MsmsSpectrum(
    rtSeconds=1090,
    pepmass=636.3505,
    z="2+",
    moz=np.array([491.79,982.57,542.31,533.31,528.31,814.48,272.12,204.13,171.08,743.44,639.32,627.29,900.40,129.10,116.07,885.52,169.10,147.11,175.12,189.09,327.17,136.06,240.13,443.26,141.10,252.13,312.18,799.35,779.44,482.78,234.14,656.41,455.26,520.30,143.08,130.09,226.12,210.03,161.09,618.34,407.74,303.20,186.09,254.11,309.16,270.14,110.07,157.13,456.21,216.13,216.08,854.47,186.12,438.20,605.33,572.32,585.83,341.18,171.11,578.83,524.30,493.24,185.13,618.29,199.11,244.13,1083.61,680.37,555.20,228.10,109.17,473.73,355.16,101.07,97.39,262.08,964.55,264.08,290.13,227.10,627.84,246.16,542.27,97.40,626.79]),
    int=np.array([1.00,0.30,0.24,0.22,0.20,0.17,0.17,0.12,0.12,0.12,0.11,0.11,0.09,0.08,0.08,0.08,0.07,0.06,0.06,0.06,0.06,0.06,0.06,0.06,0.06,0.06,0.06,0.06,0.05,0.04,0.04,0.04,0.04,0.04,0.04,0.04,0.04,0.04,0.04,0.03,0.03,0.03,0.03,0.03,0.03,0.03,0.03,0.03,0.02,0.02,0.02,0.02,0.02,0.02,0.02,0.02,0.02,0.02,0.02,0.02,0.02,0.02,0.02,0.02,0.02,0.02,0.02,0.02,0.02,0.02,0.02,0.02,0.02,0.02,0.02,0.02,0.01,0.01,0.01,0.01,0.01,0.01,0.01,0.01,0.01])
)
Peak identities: 491.79 [y11++]; 982.57 [y11+]; 542.31 [y12++]; 533.31 [y12-H2O++]; 528.31 [y6+]; 814.48 [y9+]; 272.12 [b3-H2O+]; 204.13 [y2+]; 171.08 [b2-H2O+]; 743.44 [y8+]; 129.10 [y1-H2O+]; 885.52 [y10+]; 169.10 [int(PA)]; 147.11 [y1+]; 189.09 [b2+]; 327.17 [int(PAAS)]; 240.13 [int(PAA)]; 443.26 [y10++]; 141.10 [int(PA-CO)]; 252.13 [int(TPA-H2O)]; 482.78 [y11-H2O++]; 656.41 [y7+]; 455.26 [int(PAASK)]; 143.08 [int(AA)]; 130.09 [y1-NH3+]; 226.12 [int(PGA)]; 161.09 [a2+]; 407.74 [y9++]; 303.20 [y3+]; 270.14 [int(TPA)]; 216.13 [int(SK)]; 186.12 [y2-H2O+]; 585.83 [y13++]; 341.18 [int(TPAA)]; 171.11 [int(AV)]; 199.11 [int(TP)]; 1083.61 [y12+]; 964.55 [y11-H2O+]; 290.13 [b3+]; 627.84 [prec-NH3++]
Assignment: TSTPAASKPGAVGK, very high
Chemical formula: C54H94N16O19
Protein match: ATP synthase subunit beta (PLOB_00007188, A0ABN8QMF7)
Species: Porites lobata
Residues the ladder does not order: P9-A11

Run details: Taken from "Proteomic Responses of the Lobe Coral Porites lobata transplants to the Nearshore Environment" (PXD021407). Source organism: Porites lobata. The sample: material: coral fragment; extract: host S9 post-mitochondrial protein fraction, tryptic digest. The sample was digested using trypsin. Fragmentation: HCD; instrument: Q Exactive.